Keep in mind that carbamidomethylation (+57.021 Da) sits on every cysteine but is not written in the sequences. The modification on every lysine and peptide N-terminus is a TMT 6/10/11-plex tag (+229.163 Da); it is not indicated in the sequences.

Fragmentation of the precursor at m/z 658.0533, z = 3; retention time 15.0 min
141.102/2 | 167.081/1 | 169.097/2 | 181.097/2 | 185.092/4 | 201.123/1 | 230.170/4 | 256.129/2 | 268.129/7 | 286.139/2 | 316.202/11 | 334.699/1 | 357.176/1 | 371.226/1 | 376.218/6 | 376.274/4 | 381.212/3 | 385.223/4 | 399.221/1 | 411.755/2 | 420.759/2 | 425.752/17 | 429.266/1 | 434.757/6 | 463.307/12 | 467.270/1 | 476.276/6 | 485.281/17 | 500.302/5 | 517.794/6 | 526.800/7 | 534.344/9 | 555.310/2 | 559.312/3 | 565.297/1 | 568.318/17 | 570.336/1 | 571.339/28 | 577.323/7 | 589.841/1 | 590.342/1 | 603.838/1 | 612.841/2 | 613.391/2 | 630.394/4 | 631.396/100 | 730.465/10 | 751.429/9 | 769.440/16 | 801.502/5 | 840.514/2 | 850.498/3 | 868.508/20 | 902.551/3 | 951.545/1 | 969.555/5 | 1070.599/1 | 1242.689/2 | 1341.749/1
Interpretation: QAAAPTVTTTAVPASK (99%)
Modified residues: only the fixed ones | Formula: C81[13C]8H152N20[15N]2O27 | Monoisotopic mass: 1971.1406 Da | Precursor error: -1.3 ppm | Backbone bonds with an ion: 13 of 15 | Protein match: Lactose permease-like protein (CTHT_0055680, G0SC27) | Observed mass: 1971.138 Da
Peak labels:
141.102/2 "internal AP-CO" | 167.081/1 "unassigned" | 169.097/2 "internal AP" | 181.097/2 "unassigned" | 185.092/4 "unassigned" | 201.123/1 "internal TV" | 230.170/4 "whole tag" | 256.129/2 "internal PAS" | 268.129/7 "unassigned" | 286.139/2 "unassigned" | 316.202/11 "y4^2" | 334.699/1 "unassigned" | 357.176/1 "unassigned" | 371.226/1 "unassigned" | 376.218/6 "unassigned" | 376.274/4 "y1" | 381.212/3 "unassigned" | 385.223/4 "unassigned" | 399.221/1 "internal PTVT" | 411.755/2 "unassigned" | 420.759/2 "unassigned" | 425.752/17 "unassigned" | 429.266/1 "b2" | 434.757/6 "unassigned" | 463.307/12 "y2" | 467.270/1 "unassigned" | 476.276/6 "unassigned" | 485.281/17 "unassigned" | 500.302/5 "b3" | 517.794/6 "unassigned" | 526.800/7 "unassigned" | 534.344/9 "y3" | 555.310/2 "unassigned" | 559.312/3 "unassigned" | 565.297/1 "unassigned" | 568.318/17 "unassigned" | 570.336/1 "unassigned" | 571.339/28 "b4" | 577.323/7 "unassigned" | 589.841/1 "unassigned" | 590.342/1 "unassigned" | 603.838/1 "unassigned" | 612.841/2 "unassigned" | 613.391/2 "y4-H2O" | 630.394/4 "unassigned" | 631.396/100 "y4" | 730.465/10 "y5" | 751.429/9 "b6-H2O" | 769.440/16 "b6" | 801.502/5 "y6" | 840.514/2 "a7" | 850.498/3 "b7-H2O" | 868.508/20 "b7" | 902.551/3 "y7" | 951.545/1 "b8-H2O" | 969.555/5 "b8" | 1070.599/1 "b9" | 1242.689/2 "b11" | 1341.749/1 "b12"

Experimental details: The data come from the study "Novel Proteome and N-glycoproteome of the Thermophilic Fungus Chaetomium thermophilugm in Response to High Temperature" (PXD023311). Origin (species): Thermochaetoides thermophila. Experimental condition: strain: CGMCC 3.17990; material: mycelium; medium: CCM medium; time: 3 days growth; temperature: 30, 50 and 55 °C mixed in one TMT set; fraction: 13. Protein cleavage by trypsin. Spectra were recorded on Q Exactive Plus using HCD fragmentation.